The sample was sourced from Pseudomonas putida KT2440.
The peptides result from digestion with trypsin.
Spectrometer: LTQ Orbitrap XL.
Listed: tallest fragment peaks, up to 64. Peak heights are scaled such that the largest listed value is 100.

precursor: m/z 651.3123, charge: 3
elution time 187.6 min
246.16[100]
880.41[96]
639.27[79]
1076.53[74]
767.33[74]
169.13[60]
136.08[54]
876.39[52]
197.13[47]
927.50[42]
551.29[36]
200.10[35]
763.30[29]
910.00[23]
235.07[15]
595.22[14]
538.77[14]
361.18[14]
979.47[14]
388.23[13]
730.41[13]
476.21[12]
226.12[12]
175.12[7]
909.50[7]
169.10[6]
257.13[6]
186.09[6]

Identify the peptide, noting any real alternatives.
YGDQMPALPVLQYDDAR
How sure: 0.99

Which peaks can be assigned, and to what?
136.08 Imm-Y, 169.10 int. PA, 169.13 int. PV-CO, 175.12 y1, 197.13 int. PV, 246.16 y2, 361.18 y3, 476.21 y4, 538.77 y9++, 595.22 b5, 639.27 y5, 763.30 b7, 767.33 y6, 876.39 b8, 880.41 y7, 979.47 y8, 1076.53 y9